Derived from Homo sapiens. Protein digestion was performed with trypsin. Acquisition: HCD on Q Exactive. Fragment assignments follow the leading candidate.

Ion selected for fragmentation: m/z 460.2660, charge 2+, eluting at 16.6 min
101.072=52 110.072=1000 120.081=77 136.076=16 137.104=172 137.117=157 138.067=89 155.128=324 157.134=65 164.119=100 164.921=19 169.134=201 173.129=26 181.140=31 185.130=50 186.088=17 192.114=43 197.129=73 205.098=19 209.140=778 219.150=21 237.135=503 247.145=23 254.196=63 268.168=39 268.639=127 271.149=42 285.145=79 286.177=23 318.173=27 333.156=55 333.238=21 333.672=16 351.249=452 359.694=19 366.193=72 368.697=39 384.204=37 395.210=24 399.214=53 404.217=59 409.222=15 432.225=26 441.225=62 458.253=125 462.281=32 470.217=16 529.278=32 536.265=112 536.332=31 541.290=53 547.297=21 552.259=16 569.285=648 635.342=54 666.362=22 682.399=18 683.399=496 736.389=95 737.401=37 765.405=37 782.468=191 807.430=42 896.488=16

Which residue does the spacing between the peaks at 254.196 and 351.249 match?
Difference 97.053, in line with proline (P) (residue mass 97.053).

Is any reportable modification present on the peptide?
Yes, the peptide bears a heavy SILAC label on K8.

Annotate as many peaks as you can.
y1 +K[Label:13C(6)15N(2)]: 155.128
y2 +V: 254.196
y3 +P: 351.249
y5 +GQ: 536.332
y6 +F: 683.399
y7 +V: 782.468
b2 +HV: 237.135
b3 +F: 384.204
b4 +G: 441.225
b5 +Q: 569.285
b5^2: 285.145
b6^2 +P: 333.672
b7 +V: 765.405
y1-H2O: 137.117
y3-H2O: 333.238
y4-NH3: 462.281
b3-H2O: 366.193
b5-NH3: 552.259
a2: 209.140
a5: 541.290
PV-CO internal: 169.134
GQ internal: 186.088
PV internal: 197.129
FG internal: 205.098
VF-CO internal: 219.150
VF internal: 247.145
FGQ internal: 333.156
VFGQ internal: 432.225
imm Q: 101.072
imm H: 110.072
imm F: 120.081

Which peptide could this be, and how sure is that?
HVFGQPVK[Label:13C(6)15N(2)] (99%)

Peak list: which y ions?
y1, y2, y3, y5, y6 and y7.

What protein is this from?
Coronin-1B (CORO1B, Q9BR76), residues 14 to 21.